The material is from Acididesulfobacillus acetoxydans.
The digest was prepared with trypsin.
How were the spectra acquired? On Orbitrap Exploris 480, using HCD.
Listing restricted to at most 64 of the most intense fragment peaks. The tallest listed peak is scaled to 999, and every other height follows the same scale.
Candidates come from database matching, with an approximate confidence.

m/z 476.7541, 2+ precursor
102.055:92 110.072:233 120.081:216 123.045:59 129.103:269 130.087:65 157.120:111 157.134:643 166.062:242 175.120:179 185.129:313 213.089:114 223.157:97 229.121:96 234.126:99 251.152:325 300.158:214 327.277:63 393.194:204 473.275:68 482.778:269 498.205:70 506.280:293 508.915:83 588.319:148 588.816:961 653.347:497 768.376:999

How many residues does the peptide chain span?
Number of residues: 8.

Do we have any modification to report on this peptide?
No, there is none to report.

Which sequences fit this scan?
{"ALDFIMSR": "confident"}

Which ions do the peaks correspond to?
y_1 = 175.12, y_3 = 393.19, y_4 = 506.28, y_5 = 653.35, y_6 = 768.38, b_2 = 185.13, b_3 = 300.16, a_2 = 157.13, internal-LD = 229.12, imm(F) = 120.08